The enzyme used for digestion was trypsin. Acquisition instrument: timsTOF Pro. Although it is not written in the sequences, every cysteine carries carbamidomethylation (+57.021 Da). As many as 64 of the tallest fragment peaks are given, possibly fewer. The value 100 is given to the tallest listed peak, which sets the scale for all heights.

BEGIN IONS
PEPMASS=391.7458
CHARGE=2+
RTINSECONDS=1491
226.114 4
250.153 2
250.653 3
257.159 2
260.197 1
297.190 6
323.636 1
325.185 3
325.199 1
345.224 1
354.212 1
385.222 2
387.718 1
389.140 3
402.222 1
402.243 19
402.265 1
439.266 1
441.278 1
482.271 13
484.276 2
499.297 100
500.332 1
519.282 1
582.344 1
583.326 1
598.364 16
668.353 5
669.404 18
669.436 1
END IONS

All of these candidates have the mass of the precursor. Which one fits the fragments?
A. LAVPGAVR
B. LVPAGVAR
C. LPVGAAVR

A, peptide LAVPGAVR. A count of matched b and y ions gives 6 for A, 3 for B and 2 for C.

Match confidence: 99%
What each peak is:
* 250.153 = y5 2+
* 257.159 = y2-NH3
* 325.185 = internal AVPG
* 345.224 = y3
* 385.222 = y4-NH3
* 402.243 = y4
* 482.271 = y5-NH3
* 499.297 = y5
* 598.364 = y6
* 669.404 = y7